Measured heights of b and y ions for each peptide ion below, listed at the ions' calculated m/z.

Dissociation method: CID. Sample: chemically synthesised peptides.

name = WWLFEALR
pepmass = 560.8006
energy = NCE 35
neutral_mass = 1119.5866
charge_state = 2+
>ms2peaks
946.4822 : 0.020 "b7"
934.5145 : 0.060 "y7"
833.3981 : 0.010 "b6"
762.3610 : 0.020 "b5"
748.4352 : 1.000 "y6"
635.3511 : 0.400 "y5"
633.3184 : 0.030 "b4"
488.2827 : 0.130 "y4"
486.2500 : 0.170 "b3"
467.7609 : 0.010 "y7++"
374.7213 : 0.080 "y6++"
373.1659 : 0.380 "b2"
359.2401 : 0.110 "y3"
288.2030 : 0.060 "y2"
175.1190 : 0.020 "y1"

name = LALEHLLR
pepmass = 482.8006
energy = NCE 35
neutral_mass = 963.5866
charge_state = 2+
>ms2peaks
851.5098 : 0.080 "y7"
790.4822 : 0.120 "b7"
780.4727 : 0.420 "y6"
677.3981 : 0.110 "b6"
667.3886 : 0.490 "y5"
564.3140 : 0.070 "b5"
538.3460 : 0.520 "y4"
427.2551 : 0.090 "b4"
426.2585 : 0.470 "y7++"
401.2871 : 0.170 "y3"
390.7400 : 1.000 "y6++"
334.1979 : 0.030 "y5++"
298.2125 : 0.080 "b3"
288.2030 : 0.150 "y2"
269.6766 : 0.120 "y4++"
185.1284 : 0.190 "b2"
175.1190 : 0.080 "y1"

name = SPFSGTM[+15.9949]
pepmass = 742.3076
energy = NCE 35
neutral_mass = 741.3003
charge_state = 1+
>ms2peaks
655.2756 : 0.215 "y6"
577.2617 : 1.000 "b6"
558.2228 : 0.699 "y5"
476.2140 : 0.376 "b5"
419.1925 : 0.484 "b4"
411.1544 : 0.720 "y4"
332.1605 : 0.269 "b3"
324.1224 : 0.140 "y3"
267.1009 : 0.140 "y2"

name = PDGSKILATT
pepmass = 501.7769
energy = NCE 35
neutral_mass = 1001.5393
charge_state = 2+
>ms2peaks
905.4938 : 0.296 "y9"
883.4883 : 0.481 "b9"
790.4669 : 0.741 "y8"
782.4407 : 0.889 "b8"
733.4454 : 0.074 "y7"
711.4036 : 0.556 "b7"
646.4134 : 0.111 "y6"
598.3195 : 0.259 "b6"
485.2354 : 0.259 "b5"
453.2505 : 0.074 "y9++"
442.2478 : 1.000 "b9++"
405.2344 : 0.074 "y4"
391.7240 : 0.111 "b8++"
357.1405 : 0.111 "b4"
292.1503 : 0.074 "y3"
270.1085 : 0.111 "b3"
221.1132 : 0.333 "y2"
213.0870 : 0.444 "b2"